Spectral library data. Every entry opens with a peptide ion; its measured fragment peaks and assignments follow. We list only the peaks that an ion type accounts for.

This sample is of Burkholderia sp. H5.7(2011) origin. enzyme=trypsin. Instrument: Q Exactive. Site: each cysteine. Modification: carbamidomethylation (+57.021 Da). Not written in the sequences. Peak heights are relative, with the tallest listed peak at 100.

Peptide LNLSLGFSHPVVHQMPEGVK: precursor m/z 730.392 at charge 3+
    157.097, 3 <GV internal>
    171.114, 4 <LG internal>
    173.129, 9 <LS-CO internal>
    183.113, 16 <LS-H2O internal>
    197.129, 7 <PV internal>
    200.140, 22 <a(2)>
    201.124, 9 <LS internal>
    211.108, 17 <b(2)-NH3>
    227.102, 3 <PE internal>
    228.135, 100 <b(2)>
    229.156, 37 <y(2)-NH3>
    284.124, 4 <PEG internal>
    296.197, 10 <PVV internal>
    303.204, 8 <y(3)>
    315.167, 4 <NLS internal>
    341.219, 10 <b(3)>
    410.238, 12 <b(4)-H2O>
    411.228, 7 <b(4)-NH3>
    428.249, 7 <b(4)>
    429.190, 11 <GFSH internal>
    529.299, 35 <y(5)>
    610.827, 16 <y(11) 2+>
    660.341, 14 <y(6)>
    670.351, 3 <y(12)-H2O 2+>
    679.358, 13 <y(12) 2+>
    692.358, 4 <PVVHQM internal>
    722.872, 6 <y(13) 2+>
    723.369, 8 <y(13) 2+ iso1>
    771.380, 4 <y(7)-NH3>
    788.397, 8 <y(7)>
    796.406, 9 <y(14) 2+>
    815.913, 3 <y(15)-H2O 2+>
    824.920, 45 <y(15) 2+>
    881.460, 27 <y(16) 2+>
    924.980, 44 <y(17) 2+>
    925.473, 65 <y(17) 2+ iso1>
    972.503, 4 <b(18) 2+>
    1024.516, 9 <y(9)>
    1038.530, 11 <y(19) 2+>
    1123.586, 3 <y(10)>
    1220.650, 56 <y(11)>
Estimated confidence: 0.99

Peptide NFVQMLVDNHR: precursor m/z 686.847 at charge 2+
    101.072, 11 <imm. Q>
    104.054, 7 <imm. M>
    110.072, 8 <imm. H>
    120.081, 41 <imm. F>
    175.119, 35 <y(1)>
    185.165, 15 <LV-CO internal>
    213.160, 9 <LV internal>
    228.134, 17 <VQ internal>
    230.078, 2 <DN internal>
    234.124, 100 <a(2)>
    245.094, 3 <b(2)-NH3>
    260.107, 2 <QM internal>
    262.119, 77 <b(2)>
    312.179, 10 <y(2)>
    343.177, 7 <b(3)-H2O>
    344.159, 9 <b(3)-NH3>
    359.175, 5 <VQM internal>
    361.187, 54 <b(3)>
    373.191, 4 <QML internal>
    375.203, 8 <FVQ internal>
    409.194, 3 <y(3)-NH3>
    426.222, 38 <y(3)>
    472.219, 2 <b(4)-NH3>
    489.242, 8 <b(4)>
    497.747, 8 <y(8)-H2O 2+>
    498.242, 11 <y(8)-NH3 2+>
    524.222, 3 <y(4)-NH3>
    541.247, 30 <y(4)>
    556.285, 7 <y(9) 2+>
    620.285, 7 <b(5)>
    640.317, 44 <y(5)>
    678.326, 2 <parent-NH3 2+>
    736.374, 4 <y(6)-NH3>
    753.402, 56 <y(6)>
    867.419, 5 <y(7)-NH3>
    884.441, 73 <y(7)>
    994.493, 12 <y(8)-H2O>
    995.478, 23 <y(8)-NH3>
    1012.502, 80 <y(8)>
    1111.570, 41 <y(9)>
    1258.638, 5 <y(10)>
Estimated confidence: 0.99